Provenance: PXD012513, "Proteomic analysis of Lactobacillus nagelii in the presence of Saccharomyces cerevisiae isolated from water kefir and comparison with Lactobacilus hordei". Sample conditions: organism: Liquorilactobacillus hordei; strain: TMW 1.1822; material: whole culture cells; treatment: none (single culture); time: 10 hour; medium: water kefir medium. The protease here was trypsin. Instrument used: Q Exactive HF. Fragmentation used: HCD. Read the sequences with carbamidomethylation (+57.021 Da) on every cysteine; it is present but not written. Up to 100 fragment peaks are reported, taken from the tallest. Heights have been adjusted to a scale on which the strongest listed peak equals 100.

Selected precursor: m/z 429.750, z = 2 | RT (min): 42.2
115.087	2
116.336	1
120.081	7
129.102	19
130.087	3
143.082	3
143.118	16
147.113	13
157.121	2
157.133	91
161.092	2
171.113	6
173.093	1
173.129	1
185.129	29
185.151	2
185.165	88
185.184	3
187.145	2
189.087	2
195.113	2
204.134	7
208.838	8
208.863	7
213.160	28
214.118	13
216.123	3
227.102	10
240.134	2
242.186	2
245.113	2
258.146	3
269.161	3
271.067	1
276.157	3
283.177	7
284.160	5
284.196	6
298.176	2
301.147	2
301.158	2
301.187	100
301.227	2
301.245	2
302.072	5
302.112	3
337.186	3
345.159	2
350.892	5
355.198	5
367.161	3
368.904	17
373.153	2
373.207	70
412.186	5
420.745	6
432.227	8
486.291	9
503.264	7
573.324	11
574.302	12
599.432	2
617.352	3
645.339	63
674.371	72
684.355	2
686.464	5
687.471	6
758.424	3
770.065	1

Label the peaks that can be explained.
ion	m/z
y1 +K	147.113
y2 +E	276.157
y5 +SLP	573.324
y6 +T	674.371
b2 +AI	185.129
b4 +TS	373.207
b5 +L	486.291
y1-H2O	129.102
y1-NH3	130.087
y2-H2O	258.146
b4-H2O	355.198
a2	157.133
parent-H2O++	420.745
internal-SLP	298.176

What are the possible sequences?
AITSLPEK
Confidence: 0.99
Could also be: -

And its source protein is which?
Flavocytochrome c (BSQ49_00605, A0A3S6QLQ7, Liquorilactobacillus hordei), residues 300 to 307.